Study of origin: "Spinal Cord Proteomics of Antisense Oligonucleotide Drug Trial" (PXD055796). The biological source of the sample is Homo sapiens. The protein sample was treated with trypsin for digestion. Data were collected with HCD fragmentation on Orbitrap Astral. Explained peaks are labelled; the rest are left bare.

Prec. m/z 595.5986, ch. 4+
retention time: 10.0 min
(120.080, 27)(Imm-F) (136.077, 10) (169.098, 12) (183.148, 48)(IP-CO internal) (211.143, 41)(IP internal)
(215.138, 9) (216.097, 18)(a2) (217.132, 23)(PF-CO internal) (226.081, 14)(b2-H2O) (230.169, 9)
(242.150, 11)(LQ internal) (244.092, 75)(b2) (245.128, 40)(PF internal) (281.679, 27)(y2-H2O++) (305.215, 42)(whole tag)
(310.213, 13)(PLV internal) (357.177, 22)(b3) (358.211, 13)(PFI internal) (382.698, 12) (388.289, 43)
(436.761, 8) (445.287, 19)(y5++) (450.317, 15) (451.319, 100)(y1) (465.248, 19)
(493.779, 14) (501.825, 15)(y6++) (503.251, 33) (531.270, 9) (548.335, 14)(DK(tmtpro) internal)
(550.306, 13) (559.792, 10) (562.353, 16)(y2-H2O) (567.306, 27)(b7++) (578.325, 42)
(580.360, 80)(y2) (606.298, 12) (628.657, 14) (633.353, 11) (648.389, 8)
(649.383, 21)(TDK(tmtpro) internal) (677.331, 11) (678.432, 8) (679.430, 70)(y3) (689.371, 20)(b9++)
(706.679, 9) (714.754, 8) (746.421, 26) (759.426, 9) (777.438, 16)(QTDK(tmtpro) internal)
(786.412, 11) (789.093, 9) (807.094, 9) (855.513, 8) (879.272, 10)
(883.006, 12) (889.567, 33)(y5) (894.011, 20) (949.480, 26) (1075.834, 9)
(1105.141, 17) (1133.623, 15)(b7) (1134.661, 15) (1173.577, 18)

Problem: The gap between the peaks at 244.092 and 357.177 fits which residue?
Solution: gap=113.085; residue=leucine or isoleucine (L/I); residue mass=113.084

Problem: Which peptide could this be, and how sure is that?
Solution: NELQTDK(tmtpro)PFIPLVEK(tmtpro) - 99%

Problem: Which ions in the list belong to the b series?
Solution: b2, b3, b7 and b9.

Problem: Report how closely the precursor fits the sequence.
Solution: Calculated m/z: 595.5999; error: -2.2 ppm.

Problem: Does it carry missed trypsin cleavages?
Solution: None.